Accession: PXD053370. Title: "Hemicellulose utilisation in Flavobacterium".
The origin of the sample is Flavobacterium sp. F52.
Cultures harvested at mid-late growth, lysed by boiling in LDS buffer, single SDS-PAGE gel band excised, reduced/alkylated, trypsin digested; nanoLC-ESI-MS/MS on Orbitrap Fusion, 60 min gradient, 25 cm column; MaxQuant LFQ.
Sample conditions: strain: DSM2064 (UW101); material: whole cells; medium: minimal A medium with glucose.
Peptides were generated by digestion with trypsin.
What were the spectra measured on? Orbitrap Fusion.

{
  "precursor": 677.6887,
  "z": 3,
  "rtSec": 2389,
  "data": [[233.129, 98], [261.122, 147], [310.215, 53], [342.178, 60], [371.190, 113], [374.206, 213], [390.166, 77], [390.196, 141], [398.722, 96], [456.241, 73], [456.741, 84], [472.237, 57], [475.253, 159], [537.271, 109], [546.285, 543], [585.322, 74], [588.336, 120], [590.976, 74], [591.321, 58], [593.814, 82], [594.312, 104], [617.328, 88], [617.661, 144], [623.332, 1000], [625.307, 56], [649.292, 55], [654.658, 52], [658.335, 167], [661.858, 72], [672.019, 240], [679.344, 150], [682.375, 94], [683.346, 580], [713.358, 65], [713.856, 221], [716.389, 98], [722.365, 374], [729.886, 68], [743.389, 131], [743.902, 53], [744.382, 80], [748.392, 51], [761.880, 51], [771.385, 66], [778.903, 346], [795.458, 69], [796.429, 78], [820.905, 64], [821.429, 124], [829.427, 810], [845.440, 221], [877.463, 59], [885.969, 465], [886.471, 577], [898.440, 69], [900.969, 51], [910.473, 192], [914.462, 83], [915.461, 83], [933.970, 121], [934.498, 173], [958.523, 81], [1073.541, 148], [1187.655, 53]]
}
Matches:
1) YPITIQELYNIHGVGEGK (toss-up)
2) YPITLQELYNIHGVGEGK (toss-up)
Leucine and isoleucine cannot be told apart here.
Measured neutral mass: 2030.044 Da
Annotation for the leading candidate:
233.129	a2
261.122	b2
342.178	y7++
371.190	int IQE
374.206	b3
390.196	y4
398.722	y8++
472.237	y5-NH3
475.253	b4
537.271	y10++
546.285	y6
588.336	b5
593.814	y11++
594.312	y11++ isotope
623.332	y17+++
658.335	y12++
672.019	precursor-NH3+++
682.375	int PITIQE
683.346	y7
713.358	y13-H2O++
713.856	y13-NH3++
716.389	b6
722.365	y13++
743.389	b12++
778.903	y14++
796.429	y8
820.905	y15-NH3++
821.429	b14++
829.427	y15++
845.440	b7
877.463	y16-NH3++
885.969	y16++
886.471	y16++ isotope
910.473	y9
914.462	b16++
933.970	b17-H2O++
934.498	y17++
958.523	b8
1073.541	y10